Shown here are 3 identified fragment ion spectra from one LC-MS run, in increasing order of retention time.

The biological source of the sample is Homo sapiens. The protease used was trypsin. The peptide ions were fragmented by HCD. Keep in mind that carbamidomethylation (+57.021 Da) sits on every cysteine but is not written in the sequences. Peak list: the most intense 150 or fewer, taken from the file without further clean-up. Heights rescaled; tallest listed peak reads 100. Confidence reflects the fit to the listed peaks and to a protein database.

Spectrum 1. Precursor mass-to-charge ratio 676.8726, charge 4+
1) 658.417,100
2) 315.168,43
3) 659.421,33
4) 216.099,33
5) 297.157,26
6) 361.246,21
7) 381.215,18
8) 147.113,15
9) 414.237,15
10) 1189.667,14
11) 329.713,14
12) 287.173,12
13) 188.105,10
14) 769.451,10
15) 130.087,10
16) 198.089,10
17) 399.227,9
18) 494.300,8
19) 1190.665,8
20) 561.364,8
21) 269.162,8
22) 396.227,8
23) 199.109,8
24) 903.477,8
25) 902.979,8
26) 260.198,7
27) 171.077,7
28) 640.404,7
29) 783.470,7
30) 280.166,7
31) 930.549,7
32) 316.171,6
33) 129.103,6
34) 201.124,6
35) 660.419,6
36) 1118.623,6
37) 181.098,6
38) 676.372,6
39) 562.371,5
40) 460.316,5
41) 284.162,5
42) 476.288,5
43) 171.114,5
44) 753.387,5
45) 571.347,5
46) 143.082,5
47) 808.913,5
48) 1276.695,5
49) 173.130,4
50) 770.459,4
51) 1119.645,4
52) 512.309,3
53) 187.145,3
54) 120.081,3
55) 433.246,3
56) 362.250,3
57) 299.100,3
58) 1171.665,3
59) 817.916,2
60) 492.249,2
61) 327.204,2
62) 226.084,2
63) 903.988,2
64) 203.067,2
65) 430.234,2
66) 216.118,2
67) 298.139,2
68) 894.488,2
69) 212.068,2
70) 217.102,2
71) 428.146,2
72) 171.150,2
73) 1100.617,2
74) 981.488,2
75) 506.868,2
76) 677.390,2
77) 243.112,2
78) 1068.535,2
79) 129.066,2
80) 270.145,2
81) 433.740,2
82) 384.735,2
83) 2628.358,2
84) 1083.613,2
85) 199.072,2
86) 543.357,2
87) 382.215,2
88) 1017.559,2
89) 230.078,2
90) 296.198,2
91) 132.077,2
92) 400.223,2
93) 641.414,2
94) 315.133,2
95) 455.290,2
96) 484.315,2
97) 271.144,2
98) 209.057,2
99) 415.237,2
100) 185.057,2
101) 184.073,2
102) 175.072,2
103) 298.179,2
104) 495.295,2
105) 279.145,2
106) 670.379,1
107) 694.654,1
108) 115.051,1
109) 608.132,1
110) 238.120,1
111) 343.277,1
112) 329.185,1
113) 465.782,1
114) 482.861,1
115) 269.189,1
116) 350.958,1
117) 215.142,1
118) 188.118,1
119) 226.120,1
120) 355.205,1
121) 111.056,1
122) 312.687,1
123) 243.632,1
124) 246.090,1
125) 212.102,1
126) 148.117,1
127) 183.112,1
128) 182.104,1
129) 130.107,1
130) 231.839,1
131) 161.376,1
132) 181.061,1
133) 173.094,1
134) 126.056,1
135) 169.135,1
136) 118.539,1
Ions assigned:
m/z 658.417: y6
m/z 315.168: b3
m/z 659.421: y6 M+1
m/z 216.099: b2
m/z 297.157: b3-H2O
m/z 361.246: y3
m/z 147.113: y1
m/z 414.237: b4
m/z 329.713: y6++
m/z 287.173: a3
m/z 188.105: a2
m/z 769.451: y7-NH3
m/z 130.087: y1-NH3
m/z 198.089: b2-H2O
m/z 399.227: internal PTVT
m/z 561.364: y5
m/z 396.227: b4-H2O
m/z 199.109: internal PT
m/z 903.477: b17++ M+1
m/z 902.979: b17++
m/z 260.198: y2
m/z 640.404: y6-H2O
m/z 280.166: internal VPT-H2O
m/z 316.171: b3 M+1
m/z 129.103: y1-H2O
m/z 201.124: internal TV
m/z 660.419: y6 M+2
m/z 181.098: internal PT-H2O
m/z 562.371: y5 M+1
m/z 460.316: y4
m/z 171.114: internal PT-CO
m/z 173.130: internal TV-CO
m/z 770.459: y7-NH3 M+1
m/z 512.309: internal PTVTI
m/z 187.145: internal TI-CO
m/z 120.081: imm F
m/z 362.250: y3 M+1
m/z 327.204: internal PTK
m/z 203.067: internal SD
m/z 298.139: b3-NH3
m/z 217.102: b2 M+1
m/z 243.112: internal NQ
m/z 384.735: y7-H2O++
m/z 1083.613: b10
m/z 199.072: b2-NH3
m/z 543.357: y5-H2O
m/z 230.078: internal DN
m/z 296.198: internal VVP
m/z 415.237: b4 M+1
m/z 185.057: internal SD-H2O
m/z 175.072: internal SD-CO
m/z 298.179: internal VPT
m/z 329.185: internal SQI
m/z 215.142: internal TI
m/z 226.120: internal QP
m/z 148.117: y1 M+1
m/z 183.112: internal TV-H2O
m/z 130.107: y1-H2O M+1
m/z 173.094: internal TA
Possible peptides: {"NTVVPTKKSQIFSTASDNQPTVTIK": 0.90}
Organism: Homo sapiens; Measured neutral mass: 2703.461 Da

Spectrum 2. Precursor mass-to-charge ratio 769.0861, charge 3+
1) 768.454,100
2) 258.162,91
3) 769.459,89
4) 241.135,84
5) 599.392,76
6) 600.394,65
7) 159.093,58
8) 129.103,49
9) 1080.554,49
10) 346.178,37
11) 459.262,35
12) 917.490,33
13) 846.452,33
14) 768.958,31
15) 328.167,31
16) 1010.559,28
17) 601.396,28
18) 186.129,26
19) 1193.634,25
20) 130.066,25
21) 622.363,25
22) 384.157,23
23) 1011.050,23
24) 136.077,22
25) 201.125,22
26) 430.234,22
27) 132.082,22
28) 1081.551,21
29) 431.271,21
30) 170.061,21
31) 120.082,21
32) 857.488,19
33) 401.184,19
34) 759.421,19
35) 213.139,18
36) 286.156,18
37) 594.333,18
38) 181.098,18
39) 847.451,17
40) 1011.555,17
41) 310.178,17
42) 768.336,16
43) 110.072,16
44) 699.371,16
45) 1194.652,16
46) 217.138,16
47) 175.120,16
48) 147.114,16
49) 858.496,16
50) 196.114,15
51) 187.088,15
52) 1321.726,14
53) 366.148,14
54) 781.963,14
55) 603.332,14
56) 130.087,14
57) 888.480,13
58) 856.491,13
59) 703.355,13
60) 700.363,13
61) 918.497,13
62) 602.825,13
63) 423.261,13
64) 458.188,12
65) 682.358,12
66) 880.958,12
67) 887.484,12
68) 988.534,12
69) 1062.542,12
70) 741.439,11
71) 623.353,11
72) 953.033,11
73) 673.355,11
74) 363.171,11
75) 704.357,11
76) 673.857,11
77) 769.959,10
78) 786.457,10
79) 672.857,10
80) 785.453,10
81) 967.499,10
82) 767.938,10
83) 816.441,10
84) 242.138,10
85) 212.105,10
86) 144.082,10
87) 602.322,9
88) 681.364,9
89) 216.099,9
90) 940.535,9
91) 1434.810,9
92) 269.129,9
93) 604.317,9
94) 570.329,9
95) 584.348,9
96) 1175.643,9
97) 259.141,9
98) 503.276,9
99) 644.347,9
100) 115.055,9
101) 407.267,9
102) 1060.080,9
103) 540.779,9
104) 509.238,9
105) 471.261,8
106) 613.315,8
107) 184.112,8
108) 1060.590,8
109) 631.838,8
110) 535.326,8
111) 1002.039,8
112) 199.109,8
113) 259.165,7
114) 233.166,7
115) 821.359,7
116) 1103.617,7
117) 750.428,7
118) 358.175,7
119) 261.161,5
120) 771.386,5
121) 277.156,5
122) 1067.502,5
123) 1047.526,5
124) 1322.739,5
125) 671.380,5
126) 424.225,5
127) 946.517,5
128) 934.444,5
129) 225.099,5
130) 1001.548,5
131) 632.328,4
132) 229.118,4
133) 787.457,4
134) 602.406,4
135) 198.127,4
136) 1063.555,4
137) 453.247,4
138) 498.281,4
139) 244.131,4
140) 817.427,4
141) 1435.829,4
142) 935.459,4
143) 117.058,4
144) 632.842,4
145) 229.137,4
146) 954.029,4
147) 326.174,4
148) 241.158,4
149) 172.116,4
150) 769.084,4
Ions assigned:
m/z 258.162: a2
m/z 159.093: imm W
m/z 129.103: y1-H2O
m/z 1080.554: y9
m/z 917.490: y8
m/z 846.452: y7
m/z 1010.559: y17++
m/z 1193.634: y10
m/z 622.363: y5
m/z 136.077: imm Y
m/z 1081.551: y9 M+1
m/z 120.082: imm F
m/z 401.184: b3
m/z 759.421: y6
m/z 286.156: b2
m/z 847.451: y7 M+1
m/z 110.072: imm H
m/z 147.114: y1
m/z 1321.726: y11
m/z 781.963: y13++
m/z 130.087: y1-NH3
m/z 918.497: y8 M+1
m/z 458.188: internal DIND
m/z 887.484: y15-H2O++
m/z 1062.542: y9-H2O
m/z 953.033: y16++
m/z 967.499: b8-NH3
m/z 1434.810: y12
m/z 1175.643: y10-H2O
m/z 407.267: y3
m/z 1060.080: y18++
m/z 540.779: y9++
m/z 471.261: internal INDK
m/z 1060.590: y18++ M+1
m/z 535.326: y4
m/z 1002.039: y17-NH3++
m/z 259.165: a2 M+1
m/z 358.175: internal NDK
m/z 1322.739: y11 M+1
m/z 1001.548: y17-H2O++
m/z 769.084: precursor+++
Possible peptides: {"WVDINDKLKLYASHSQFIK": 0.99}
Organism: Homo sapiens; Measured neutral mass: 2304.236 Da

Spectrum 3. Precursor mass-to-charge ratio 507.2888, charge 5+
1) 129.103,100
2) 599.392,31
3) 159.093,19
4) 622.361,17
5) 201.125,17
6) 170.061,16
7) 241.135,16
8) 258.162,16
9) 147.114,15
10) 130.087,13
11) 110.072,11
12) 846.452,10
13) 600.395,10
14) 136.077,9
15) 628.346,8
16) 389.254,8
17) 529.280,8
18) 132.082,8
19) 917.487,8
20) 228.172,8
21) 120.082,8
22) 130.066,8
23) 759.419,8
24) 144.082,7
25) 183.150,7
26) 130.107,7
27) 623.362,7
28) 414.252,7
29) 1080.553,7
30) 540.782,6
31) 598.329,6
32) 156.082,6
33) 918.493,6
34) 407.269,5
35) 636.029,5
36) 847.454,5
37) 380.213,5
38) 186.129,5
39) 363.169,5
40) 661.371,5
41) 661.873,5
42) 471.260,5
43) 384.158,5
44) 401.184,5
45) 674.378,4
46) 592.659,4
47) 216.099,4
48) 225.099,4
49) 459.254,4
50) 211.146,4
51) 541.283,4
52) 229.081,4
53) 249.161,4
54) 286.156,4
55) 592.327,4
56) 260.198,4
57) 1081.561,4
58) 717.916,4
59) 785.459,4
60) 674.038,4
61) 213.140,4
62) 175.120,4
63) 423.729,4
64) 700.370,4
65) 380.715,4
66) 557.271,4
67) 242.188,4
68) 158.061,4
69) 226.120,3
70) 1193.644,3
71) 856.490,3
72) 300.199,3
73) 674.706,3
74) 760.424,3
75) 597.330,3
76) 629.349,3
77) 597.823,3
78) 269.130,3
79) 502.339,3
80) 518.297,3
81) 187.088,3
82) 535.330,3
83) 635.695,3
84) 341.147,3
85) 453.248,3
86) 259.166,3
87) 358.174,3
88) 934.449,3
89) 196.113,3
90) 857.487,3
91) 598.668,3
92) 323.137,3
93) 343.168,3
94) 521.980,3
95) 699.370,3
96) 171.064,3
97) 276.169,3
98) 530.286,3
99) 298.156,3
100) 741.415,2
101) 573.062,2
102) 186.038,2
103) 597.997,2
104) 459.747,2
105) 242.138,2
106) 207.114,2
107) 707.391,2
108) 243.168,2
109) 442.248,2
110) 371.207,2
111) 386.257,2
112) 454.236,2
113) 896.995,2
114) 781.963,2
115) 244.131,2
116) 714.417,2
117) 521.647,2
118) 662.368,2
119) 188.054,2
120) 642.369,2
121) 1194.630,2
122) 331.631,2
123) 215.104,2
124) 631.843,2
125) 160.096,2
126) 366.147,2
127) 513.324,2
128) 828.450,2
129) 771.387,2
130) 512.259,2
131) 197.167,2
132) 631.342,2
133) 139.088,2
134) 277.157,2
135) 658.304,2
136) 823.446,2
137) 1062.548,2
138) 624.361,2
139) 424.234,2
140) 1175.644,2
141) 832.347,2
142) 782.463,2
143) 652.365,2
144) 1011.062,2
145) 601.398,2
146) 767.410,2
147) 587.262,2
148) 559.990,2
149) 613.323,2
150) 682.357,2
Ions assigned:
m/z 129.103: y1-H2O
m/z 159.093: imm W
m/z 622.361: y5
m/z 147.114: y1
m/z 130.087: y1-NH3
m/z 110.072: imm H
m/z 846.452: y7
m/z 136.077: imm Y
m/z 628.346: b5
m/z 529.280: internal KWVD
m/z 917.487: y8
m/z 228.172: b2
m/z 120.082: imm F
m/z 759.419: y6
m/z 130.107: y1-H2O M+1
m/z 623.362: y5 M+1
m/z 414.252: b3
m/z 1080.553: y9
m/z 540.782: y9++
m/z 918.493: y8 M+1
m/z 407.269: y3
m/z 636.029: y16+++ M+1
m/z 847.454: y7 M+1
m/z 380.213: y6++
m/z 363.169: internal SQF
m/z 661.371: y11++
m/z 661.873: y11++ M+1
m/z 471.260: internal INDK
m/z 401.184: internal WVD
m/z 674.378: y17+++ M+1
m/z 459.254: y8++
m/z 211.146: b2-NH3
m/z 541.283: y9++ M+1
m/z 260.198: y2
m/z 1081.561: y9 M+1
m/z 717.916: y12++
m/z 674.038: y17+++
m/z 423.729: y7++
m/z 380.715: y6++ M+1
m/z 242.188: y2-H2O
m/z 1193.644: y10
m/z 674.706: y17+++ M+2
m/z 760.424: y6 M+1
m/z 597.330: y10++
m/z 629.349: b5 M+1
m/z 518.297: y4-NH3
m/z 535.330: y4
m/z 635.695: y16+++
m/z 358.174: internal NDK
m/z 521.980: y13+++ M+1
m/z 530.286: internal KWVD M+1
m/z 741.415: y6-H2O
m/z 597.997: y15+++
m/z 243.168: y2-NH3
m/z 371.207: y6-H2O++
m/z 386.257: a3
m/z 781.963: y13++
m/z 521.647: y13+++
m/z 160.096: imm W M+1
m/z 513.324: b4
m/z 828.450: y7-H2O
m/z 1062.548: y9-H2O
m/z 624.361: y5 M+2
m/z 424.234: y7++ M+1
m/z 782.463: y13++ M+1
m/z 652.365: y11-H2O++
m/z 559.990: y14+++
Possible peptides: {"VKWVDINDKLKLYASHSQFIK": 0.99}
Organism: Homo sapiens; Measured neutral mass: 2531.408 Da